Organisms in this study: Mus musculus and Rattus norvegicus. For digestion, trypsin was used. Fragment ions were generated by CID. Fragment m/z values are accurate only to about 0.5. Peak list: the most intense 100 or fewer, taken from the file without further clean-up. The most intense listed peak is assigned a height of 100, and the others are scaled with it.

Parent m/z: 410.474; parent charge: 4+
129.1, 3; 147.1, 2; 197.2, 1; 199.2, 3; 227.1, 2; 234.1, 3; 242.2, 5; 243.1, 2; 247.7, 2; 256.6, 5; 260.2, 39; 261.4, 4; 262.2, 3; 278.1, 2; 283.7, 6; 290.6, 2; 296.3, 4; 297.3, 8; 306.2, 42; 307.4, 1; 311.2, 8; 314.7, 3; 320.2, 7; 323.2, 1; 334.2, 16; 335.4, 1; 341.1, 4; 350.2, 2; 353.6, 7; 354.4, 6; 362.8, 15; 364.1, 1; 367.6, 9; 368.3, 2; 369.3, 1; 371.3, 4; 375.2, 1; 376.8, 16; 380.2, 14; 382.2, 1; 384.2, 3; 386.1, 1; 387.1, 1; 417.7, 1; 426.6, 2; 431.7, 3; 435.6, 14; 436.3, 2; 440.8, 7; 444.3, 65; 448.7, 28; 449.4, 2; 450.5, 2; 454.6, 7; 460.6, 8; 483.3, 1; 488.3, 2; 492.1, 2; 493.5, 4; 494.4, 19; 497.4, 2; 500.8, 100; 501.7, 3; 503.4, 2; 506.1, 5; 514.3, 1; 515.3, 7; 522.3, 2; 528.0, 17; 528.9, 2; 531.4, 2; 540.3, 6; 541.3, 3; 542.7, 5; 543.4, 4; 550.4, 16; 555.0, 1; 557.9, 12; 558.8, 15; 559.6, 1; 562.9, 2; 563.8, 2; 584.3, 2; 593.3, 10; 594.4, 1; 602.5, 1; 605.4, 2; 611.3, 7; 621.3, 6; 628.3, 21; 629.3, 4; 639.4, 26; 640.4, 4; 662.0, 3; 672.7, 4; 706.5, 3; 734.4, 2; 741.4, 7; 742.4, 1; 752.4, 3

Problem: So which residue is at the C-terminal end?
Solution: Lysine, i.e. K.

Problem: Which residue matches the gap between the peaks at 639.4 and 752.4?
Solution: Gap 113.0: leucine or isoleucine (L/I), residue mass 113.1.

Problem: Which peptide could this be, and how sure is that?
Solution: GTHPFVIQMRPDLK, probability 99%

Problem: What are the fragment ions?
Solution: 147.1 is y1, 260.2 is y2, 278.1 is b3-18, 334.2 is y8(3+), 367.6 is b7-18(2+) or y9(3+), 376.8 is b7(2+), 380.2 is y6(2+), 444.3 is y7(2+), 448.7 is y11(3+), 494.4 is y12(3+), 500.8 is y8(2+), 528.0 is y13(3+), 540.3 is b5, 550.4 is y9(2+), 621.3 is b6-18, 628.3 is y5, 629.3 is y5 isotope, 639.4 is b6, 640.4 is b6 isotope, 752.4 is b7

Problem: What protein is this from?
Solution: Glutamate receptor 2 (Gria2, P23819, Mus musculus), residues 120 to 133 (not unique: other genes encoding it, 1).

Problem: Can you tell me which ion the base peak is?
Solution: The annotation at m/z 500.8 is y8(2+), which stands for the last 8 residues (IQMRPDLK), charge 2+.

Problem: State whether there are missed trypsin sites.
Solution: None.

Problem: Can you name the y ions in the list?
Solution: y1, y2, y5, y6, y7, y8, y9, y11, y12 and y13.